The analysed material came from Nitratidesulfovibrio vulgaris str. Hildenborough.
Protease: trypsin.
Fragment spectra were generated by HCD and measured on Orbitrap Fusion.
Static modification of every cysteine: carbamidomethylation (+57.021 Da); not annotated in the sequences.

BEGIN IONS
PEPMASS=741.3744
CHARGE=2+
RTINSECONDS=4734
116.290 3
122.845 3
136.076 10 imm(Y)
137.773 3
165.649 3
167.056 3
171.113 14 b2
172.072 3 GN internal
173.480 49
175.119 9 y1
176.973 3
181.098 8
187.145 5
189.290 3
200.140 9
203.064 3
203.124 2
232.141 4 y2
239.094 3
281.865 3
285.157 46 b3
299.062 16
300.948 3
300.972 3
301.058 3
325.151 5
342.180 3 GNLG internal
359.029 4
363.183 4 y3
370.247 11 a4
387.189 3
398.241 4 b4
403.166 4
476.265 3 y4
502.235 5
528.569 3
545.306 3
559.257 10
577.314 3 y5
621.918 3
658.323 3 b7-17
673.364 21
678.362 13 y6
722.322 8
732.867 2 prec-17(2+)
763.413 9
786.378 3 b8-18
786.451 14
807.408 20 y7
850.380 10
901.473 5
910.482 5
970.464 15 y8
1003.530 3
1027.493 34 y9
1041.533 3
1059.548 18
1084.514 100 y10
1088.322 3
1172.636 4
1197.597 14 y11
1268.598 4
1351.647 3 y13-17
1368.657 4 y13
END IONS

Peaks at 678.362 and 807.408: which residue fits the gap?
The spacing comes out at 129.046. That corresponds to glutamate (E), residue mass 129.043.

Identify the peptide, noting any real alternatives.
1. IGNLGGYETTLMGR	secure, 99%
Likely co-fragmented peptide: M[+15.9949]PSAVGYQPTLGTDLGALQER, charge 3, m/z 740.70; its peaks: 403.166: b4; 502.235: b5; 545.306: y4; 559.257: b6; 673.364: y6; 722.322: b7; 786.451: y7; 850.380: b8; 901.473: y8; 1059.548: y10; 1172.636: y11